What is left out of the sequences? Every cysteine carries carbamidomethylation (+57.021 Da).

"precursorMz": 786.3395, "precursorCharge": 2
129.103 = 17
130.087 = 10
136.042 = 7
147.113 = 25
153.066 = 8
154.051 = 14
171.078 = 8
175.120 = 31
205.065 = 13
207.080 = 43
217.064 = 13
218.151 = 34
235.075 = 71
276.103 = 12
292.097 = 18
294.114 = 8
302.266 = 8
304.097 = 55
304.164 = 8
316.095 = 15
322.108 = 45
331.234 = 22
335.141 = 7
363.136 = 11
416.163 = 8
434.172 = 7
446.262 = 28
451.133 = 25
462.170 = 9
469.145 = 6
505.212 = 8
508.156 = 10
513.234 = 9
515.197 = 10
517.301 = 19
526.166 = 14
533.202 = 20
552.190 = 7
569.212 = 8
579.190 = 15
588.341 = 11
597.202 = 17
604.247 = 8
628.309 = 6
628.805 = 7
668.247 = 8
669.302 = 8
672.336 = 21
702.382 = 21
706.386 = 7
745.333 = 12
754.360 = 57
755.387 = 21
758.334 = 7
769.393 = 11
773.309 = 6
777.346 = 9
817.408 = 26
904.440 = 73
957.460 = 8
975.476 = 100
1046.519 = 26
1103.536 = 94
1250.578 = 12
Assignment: M[Dioxidation]ASM[Oxidation]GAASDNAADLAK, 0.90
Formula: C60H102N18O27S2; Calculated mass: 1570.6603 Da; Mass error: +2.6 ppm; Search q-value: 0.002; From protein: ATP synthase gamma chain, chloroplastic (ATP, D8LBF0); Protein positions: 328-343; Precursor neutral mass: 1570.664 Da
Assignments: y1-H2O = 129.103 | y1-NH3 = 130.087 | a1 = 136.042 | y1 = 147.113 | M[Oxidation]G internal = 205.065 | a2 = 207.080 | b2-H2O = 217.064 | y2 = 218.151 | b2 = 235.075 | M[Oxidation]GA internal = 276.103 | SM[Oxidation]G internal = 292.097 | a3 = 294.114 | b3-H2O = 304.097 | b3 = 322.108 | y3 = 331.234 | ASM[Oxidation]G internal = 363.136 | y4 = 446.262 | b4-H2O = 451.133 | b5-CH4SO = 462.170 | b4 = 469.145 | b5-H2O = 508.156 | y5 = 517.301 | b5 = 526.166 | b6-CH4SO = 533.202 | b6-H2O = 579.190 | y6 = 588.341 | b6 = 597.202 | b7 = 668.247 | y14^2+ = 669.302 | y7 = 702.382 | y8 = 817.408 | y9 = 904.440 | y10-H2O = 957.460 | y10 = 975.476 | y11 = 1046.519 | y12 = 1103.536 | y13 = 1250.578

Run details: The sample under study is from Ectocarpus siliculosus. Sample conditions: strain: Ec32; material: histones from isolated nuclei; extract: acid-extracted histones, SDS-PAGE gel band, protease digest. Enzyme: trypsin. Instrument and fragmentation method: Q Exactive HF-X, HCD.